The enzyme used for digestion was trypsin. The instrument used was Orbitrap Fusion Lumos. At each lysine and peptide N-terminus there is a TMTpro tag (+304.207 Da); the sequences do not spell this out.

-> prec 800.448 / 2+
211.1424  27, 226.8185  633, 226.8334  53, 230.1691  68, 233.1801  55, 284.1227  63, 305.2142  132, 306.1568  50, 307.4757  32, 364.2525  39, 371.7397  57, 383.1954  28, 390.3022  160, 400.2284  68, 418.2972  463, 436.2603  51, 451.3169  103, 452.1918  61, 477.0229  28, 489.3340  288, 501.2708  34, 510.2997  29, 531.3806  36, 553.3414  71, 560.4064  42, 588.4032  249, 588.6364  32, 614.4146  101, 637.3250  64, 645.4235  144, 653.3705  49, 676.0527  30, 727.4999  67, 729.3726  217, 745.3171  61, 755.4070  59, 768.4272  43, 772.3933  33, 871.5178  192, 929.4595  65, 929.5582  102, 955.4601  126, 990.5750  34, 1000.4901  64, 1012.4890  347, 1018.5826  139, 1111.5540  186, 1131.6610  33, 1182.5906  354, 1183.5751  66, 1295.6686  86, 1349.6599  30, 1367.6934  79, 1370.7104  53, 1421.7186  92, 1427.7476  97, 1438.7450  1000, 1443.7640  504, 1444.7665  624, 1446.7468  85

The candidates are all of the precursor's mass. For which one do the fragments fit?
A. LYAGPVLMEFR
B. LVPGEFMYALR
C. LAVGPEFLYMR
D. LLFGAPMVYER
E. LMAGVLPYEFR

Option C. Matches among the b and y ions: 2 for A, 4 for B, 13 for C, 3 for D and 2 for E.

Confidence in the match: 0.99
Peak labels: {"GPE internal": 284.1227, "tag ion": 305.2142, "y2": 306.1568, "a1": 390.3022, "b1": 418.2972, "y3-NH3": 452.1918, "b2": 489.3340, "a3": 560.4064, "b3": 588.4032, "b4": 645.4235, "y5": 729.3726, "b6": 871.5178, "y7": 955.4601, "y8": 1012.4890, "b7": 1018.5826, "y9": 1111.5540, "b8": 1131.6610, "y10": 1182.5906}